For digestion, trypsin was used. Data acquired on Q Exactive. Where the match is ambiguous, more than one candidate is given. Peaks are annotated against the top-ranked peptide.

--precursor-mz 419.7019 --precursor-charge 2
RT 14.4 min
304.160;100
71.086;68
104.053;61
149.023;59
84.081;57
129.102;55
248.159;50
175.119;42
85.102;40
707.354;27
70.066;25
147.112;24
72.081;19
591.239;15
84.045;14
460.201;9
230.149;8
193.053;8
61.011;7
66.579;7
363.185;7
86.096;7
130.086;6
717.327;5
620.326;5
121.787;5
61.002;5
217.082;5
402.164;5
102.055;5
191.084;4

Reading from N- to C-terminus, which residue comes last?
Lysine [K].

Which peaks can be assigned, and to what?
147.112	y1
248.159	y2
363.185	y3
620.326	y5
707.354	y6
591.239	b5
129.102	y1-H2O
130.086	y1-NH3
230.149	y2-H2O
191.084	a2
460.201	internal-SEKD
84.045	Imm-E-H2O
84.081	Imm-K-NH3
102.055	Imm-E
104.053	Imm-M

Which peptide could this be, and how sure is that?
MSEKDTK (0.98)

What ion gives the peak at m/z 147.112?
Peak at m/z 147.112, assigned y1: the last residue (K), charge 1+.

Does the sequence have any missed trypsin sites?
Total missed: 1 (after K4).

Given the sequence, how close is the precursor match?
Using the theoretical m/z of 419.7024, one obtains an error of -1.2 ppm.

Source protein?
Centrin 1 (CETN1, F7GZZ4, Macaca mulatta), residues 97 to 103; it is shared, with other genes numbering 5.